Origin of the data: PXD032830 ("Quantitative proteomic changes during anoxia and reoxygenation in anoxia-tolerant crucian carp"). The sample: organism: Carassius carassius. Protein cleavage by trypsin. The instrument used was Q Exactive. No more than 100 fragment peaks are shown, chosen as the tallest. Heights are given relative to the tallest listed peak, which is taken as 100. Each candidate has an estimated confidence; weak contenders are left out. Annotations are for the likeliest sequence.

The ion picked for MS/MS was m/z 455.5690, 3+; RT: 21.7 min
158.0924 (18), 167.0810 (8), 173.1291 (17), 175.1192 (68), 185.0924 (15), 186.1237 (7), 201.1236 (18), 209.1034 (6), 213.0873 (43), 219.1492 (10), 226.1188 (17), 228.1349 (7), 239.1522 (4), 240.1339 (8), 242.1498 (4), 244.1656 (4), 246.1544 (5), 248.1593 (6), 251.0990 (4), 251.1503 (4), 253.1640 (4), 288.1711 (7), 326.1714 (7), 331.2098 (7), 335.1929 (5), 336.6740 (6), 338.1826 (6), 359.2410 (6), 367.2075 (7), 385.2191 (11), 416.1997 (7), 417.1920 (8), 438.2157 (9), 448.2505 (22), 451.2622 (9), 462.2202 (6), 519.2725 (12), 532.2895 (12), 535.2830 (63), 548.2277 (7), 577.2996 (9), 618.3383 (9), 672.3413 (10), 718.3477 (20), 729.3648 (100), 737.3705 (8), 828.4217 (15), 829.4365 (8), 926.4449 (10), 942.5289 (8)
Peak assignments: 158.09 is y1-NH3, 175.12 is y1, 185.09 is int. PD-CO, 213.09 is int. PD, 326.17 is int. PDI, 336.67 is y6(2+), 448.25 is y4, 535.28 is y5, 577.30 is y11(2+), 672.34 is y6, 729.36 is y7
Best hit: NPPDIVGHSSSVR
Reliability: 0.99
Calculated mass: 1363.6844 Da; Mass error: +0.5 ppm; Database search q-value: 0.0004; Observed mass: 1363.685 Da; Residues the ladder does not order: N1-P2, P3-V6, S10-V12